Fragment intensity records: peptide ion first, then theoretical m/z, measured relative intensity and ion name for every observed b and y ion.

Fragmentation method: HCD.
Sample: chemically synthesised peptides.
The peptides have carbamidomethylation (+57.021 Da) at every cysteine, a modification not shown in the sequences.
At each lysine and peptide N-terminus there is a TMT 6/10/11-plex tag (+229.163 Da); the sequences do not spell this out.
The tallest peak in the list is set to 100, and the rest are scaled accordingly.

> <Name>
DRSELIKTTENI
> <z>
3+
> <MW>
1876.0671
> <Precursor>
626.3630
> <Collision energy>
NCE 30
#M/Z | RelativeIntensity | Annotation
359.190 | 100 | b4^2
246.145 | 50 | y2
345.197 | 50 | b1
650.903 | 50 | b7^2
816.472 | 50 | b10^2
//

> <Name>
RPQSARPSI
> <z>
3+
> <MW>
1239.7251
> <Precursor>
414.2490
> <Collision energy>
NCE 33
#M/Z | RelativeIntensity | Annotation
543.325 | 100 | y5
630.357 | 67 | y6
385.230 | 54 | b5^2
483.324 | 54 | b2
316.187 | 50 | y3
193.639 | 46 | b1^2
132.102 | 42 | y1
428.238 | 38 | y8^2
463.280 | 29 | b6^2
349.711 | 25 | b4^2
855.468 | 25 | y8
472.288 | 21 | y4
219.134 | 17 | y2
242.166 | 12 | b2^2
386.271 | 12 | b1
306.195 | 8 | b3^2
758.416 | 8 | y7
//

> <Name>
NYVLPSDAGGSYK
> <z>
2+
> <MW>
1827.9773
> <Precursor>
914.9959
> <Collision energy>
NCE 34
#M/Z | RelativeIntensity | Annotation
606.345 | 100 | b3
1110.563 | 93 | y9
719.429 | 87 | b4
507.276 | 55 | b2
811.451 | 41 | y6
344.213 | 33 | b1
1223.647 | 31 | y10
376.276 | 24 | y1
1018.541 | 16 | b7
740.414 | 15 | y5
1322.715 | 11 | y11
539.339 | 9 | y2
1013.510 | 7 | y8
683.393 | 6 | y4
926.478 | 6 | y7
1485.779 | 6 | y12
626.371 | 5 | y3
555.785 | 3 | y9^2
1290.653 | 3 | b11
//

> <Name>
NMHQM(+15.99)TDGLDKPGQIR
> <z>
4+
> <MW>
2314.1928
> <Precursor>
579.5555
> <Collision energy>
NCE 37
#M/Z | RelativeIntensity | Annotation
464.301 | 100 | y6^2
606.867 | 85 | y9^2
612.313 | 69 | b3
370.689 | 63 | b4^2
475.254 | 61 | b2
714.904 | 61 | y11^2
664.380 | 49 | y10^2
570.336 | 32 | y5
175.119 | 25 | y1
306.660 | 22 | b3^2
344.213 | 21 | b1
521.814 | 17 | y7^2
444.207 | 16 | b5^2
788.422 | 11 | y12^2
740.371 | 7 | b4
578.356 | 6 | y8^2
582.629 | 6 | b11^3
614.323 | 6 | y14^3
473.283 | 5 | y4
852.451 | 5 | y13^2
285.672 | 4 | y5^2
552.244 | 4 | b7^2
694.810 | 4 | b10^2
288.203 | 3 | y2
580.755 | 3 | b8^2
927.594 | 3 | y6
494.731 | 2 | b6^2
633.987 | 2 | b13^3
//

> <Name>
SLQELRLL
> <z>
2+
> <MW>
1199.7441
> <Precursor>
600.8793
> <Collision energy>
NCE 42
#M/Z | RelativeIntensity | Annotation
687.387 | 100 | b4
558.345 | 61 | b3
514.371 | 58 | y4
430.286 | 44 | b2
478.790 | 38 | b6^2
317.202 | 29 | b1
401.287 | 26 | y3
800.472 | 22 | b5
771.472 | 15 | y6
884.556 | 13 | y7
245.186 | 12 | y2
132.102 | 7 | y1
643.414 | 7 | y5
535.332 | 3 | b7^2
//

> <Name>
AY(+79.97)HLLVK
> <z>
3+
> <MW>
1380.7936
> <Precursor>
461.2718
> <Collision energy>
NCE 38
#M/Z | RelativeIntensity | Annotation
341.152 | 100 | b3^2
475.344 | 68 | y2
681.296 | 56 | b3
376.276 | 55 | y1
588.428 | 42 | y3
397.694 | 17 | b4^2
544.237 | 17 | b2
701.512 | 8 | y4
301.207 | 7 | b1
794.380 | 5 | b4
454.236 | 4 | b5^2
907.464 | 1 | b5
//

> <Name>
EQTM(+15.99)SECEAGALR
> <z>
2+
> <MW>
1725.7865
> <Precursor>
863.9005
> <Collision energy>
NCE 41
#M/Z | RelativeIntensity | Annotation
359.213 | 100 | b1
175.119 | 97 | y1
487.299 | 69 | y5
776.372 | 35 | y7
588.319 | 31 | b3
992.447 | 30 | y9
905.415 | 27 | y8
416.262 | 13 | y4
616.341 | 12 | y6
288.203 | 8 | y2
735.354 | 8 | b4
951.429 | 8 | b6
822.386 | 4 | b5
//

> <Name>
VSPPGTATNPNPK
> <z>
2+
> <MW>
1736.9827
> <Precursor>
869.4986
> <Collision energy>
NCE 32
#M/Z | RelativeIntensity | Annotation
661.867 | 100 | y11^2
473.328 | 69 | y2
684.424 | 60 | y4
1322.727 | 60 | y11
416.271 | 54 | b2
1054.573 | 39 | b9
1265.669 | 38 | b11
329.239 | 36 | b1
1409.759 | 36 | y12
1225.674 | 24 | y10
705.383 | 18 | y12^2
798.467 | 14 | y5
839.482 | 11 | b7
899.515 | 11 | y6
940.530 | 10 | b8
970.552 | 10 | y7
768.445 | 8 | b6
1128.621 | 8 | y9
613.341 | 6 | y10^2
667.398 | 5 | b5
1071.600 | 4 | y8
513.323 | 3 | b3
587.371 | 3 | y3
376.276 | 2 | y1
1151.626 | 2 | b10
//

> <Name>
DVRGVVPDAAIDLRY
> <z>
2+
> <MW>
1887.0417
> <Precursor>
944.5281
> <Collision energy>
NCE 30
#M/Z | RelativeIntensity | Annotation
772.433 | 100 | y14^2
451.266 | 92 | y3
821.452 | 28 | y7
1067.605 | 17 | b8
1437.790 | 13 | b12
853.991 | 9 | b14^2
719.399 | 8 | b12^2
345.197 | 5 | b1
600.367 | 4 | b3
1033.531 | 4 | y9
338.182 | 3 | y2
534.306 | 3 | b8^2
605.343 | 3 | b10^2
855.525 | 3 | b6
1288.690 | 3 | y12
566.293 | 2 | y4
722.899 | 2 | y13^2
775.941 | 2 | b13^2
444.266 | 1 | b2
661.885 | 1 | b11^2
756.457 | 1 | b5
//